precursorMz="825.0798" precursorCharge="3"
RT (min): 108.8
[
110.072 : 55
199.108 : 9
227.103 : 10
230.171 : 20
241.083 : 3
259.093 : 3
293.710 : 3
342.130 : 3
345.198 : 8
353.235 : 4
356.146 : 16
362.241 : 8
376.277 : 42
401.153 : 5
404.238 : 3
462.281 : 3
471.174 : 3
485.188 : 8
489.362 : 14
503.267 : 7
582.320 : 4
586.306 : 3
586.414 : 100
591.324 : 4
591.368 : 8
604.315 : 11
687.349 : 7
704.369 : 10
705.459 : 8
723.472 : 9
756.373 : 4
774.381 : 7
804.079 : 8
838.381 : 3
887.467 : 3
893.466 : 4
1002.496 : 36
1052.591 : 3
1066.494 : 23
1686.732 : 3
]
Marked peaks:
ion	m/z
y_1 +K[+229.1629]	376.277
y_2 +I	489.362
y_3 +P	586.414
y_3++	293.710
y_4 +H	723.472
y_4++	362.241
y_6++ +AE	462.281
y_7 +E	1052.591
y_8++ +E	591.324
y_10++ +PE	704.369
b_1 +[+229.1629]-D	345.198
b_3 +SA	503.267
b_4 +T	604.315
b_6 +M[+15.9949]S	838.381
b_8 +LD	1066.494
y_4-H2O	705.459
y_8-H2O++	582.320
b_4-H2O	586.306
b_5-CH4SO	687.349
b_6-CH4SO	774.381
b_7-CH4SO	887.467
b_8-CH4SO	1002.496
a_2	404.238
PE-CO internal	199.108
PE internal	227.103
EE-H2O internal	241.083
EE internal	259.093
DPE internal	342.130
PEE internal	356.146
DPEE internal	471.174
PEEE internal	485.188
H immonium	110.072
tag ion	230.171
Assignment: [+229.1629]-DSATM[+15.9949]SLDPEEEAEHPIK[+229.1629]
Match confidence: secure, 99%
Could also be: none
Chemical formula: C99[13C]8H171N23[15N]2O39S
Calculated mass: 2472.2096 Da
Precursor error: +3.2 ppm
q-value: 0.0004
Order taken from the database: S2-A3, M5-S6, L7-D8, P9-E10, A13-E14

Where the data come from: Peptides were generated by digestion with trypsin. Analysis was carried out on Q Exactive HF.